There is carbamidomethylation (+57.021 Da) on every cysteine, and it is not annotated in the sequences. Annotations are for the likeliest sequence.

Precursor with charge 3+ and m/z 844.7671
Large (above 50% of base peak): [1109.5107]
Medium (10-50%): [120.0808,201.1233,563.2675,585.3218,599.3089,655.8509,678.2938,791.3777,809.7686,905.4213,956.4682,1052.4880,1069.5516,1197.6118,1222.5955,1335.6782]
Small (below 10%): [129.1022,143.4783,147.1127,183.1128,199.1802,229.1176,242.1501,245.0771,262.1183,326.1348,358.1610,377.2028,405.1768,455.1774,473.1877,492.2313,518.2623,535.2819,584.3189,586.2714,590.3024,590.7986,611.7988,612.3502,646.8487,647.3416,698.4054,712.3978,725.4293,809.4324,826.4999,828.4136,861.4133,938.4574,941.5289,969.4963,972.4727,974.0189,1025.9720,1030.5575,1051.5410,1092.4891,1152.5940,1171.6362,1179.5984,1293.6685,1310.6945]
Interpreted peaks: 147.1127 y1 +K, 377.2028 y3 +TE, 492.2313 y4 +D, 563.2675 y5 +A, 678.2938 y6 +D, 791.3777 y7 +I, 905.4213 y8 +N, 1052.4880 y9 +F, 1109.5107 y10 +G, 1222.5955 y11 +L, 611.7988 y11^2+, 1335.6782 y12 +L, 974.0189 y17^2+, 1030.5575 y18^2+ +I, 1152.5940 y20^2+ +DE, 229.1176 b2 +EV, 473.1877 b4 +DE, 586.2714 b5 +I, 828.4136 b7 +NK, 956.4682 b8 +Q, 1069.5516 b9 +L, 535.2819 b9^2+, 1197.6118 b10 +Q, 599.3089 b10^2+, 1310.6945 b11 +L, 655.8509 b11^2+, 712.3978 b12^2+ +L, 129.1022 y1-H2O, 1092.4891 y10-NH3, 326.1348 b3-H2O, 455.1774 b4-H2O, 938.4574 b8-H2O, 1051.5410 b9-H2O, 1179.5984 b10-H2O, 590.3024 b10-H2O^2+, 590.7986 b10-NH3^2+, 1293.6685 b11-NH3, 646.8487 b11-H2O^2+, 647.3416 b11-NH3^2+, 201.1233 a2, 242.1501 internal QL, 245.0771 internal DE, 262.1183 internal FN, 358.1610 internal DEI, 120.0808 immonium F
Call: EVDEINKQLQLLGFNIDADTEK
Confidence: 0.99
Not ruled out: -
Calculated mass: 2531.2755 Da; Error: +1.6 ppm; Intensity explained: 82%; Bond coverage: 17 of 21; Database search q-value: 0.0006; From protein: Mitotic chromosome and X-chromosome-associated protein mix-1 (mix-1, Q09591); Observed mass: 2531.279 Da

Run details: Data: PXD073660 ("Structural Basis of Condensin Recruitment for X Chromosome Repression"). The sample under study is from Caenorhabditis elegans. Sample details: treatment: BS3 cross-linking; dose: 0.5 mM BS3; extract: in-gel trypsin digest of cross-linked bands. The sample was digested using trypsin. Spectrometer: Orbitrap Ascend.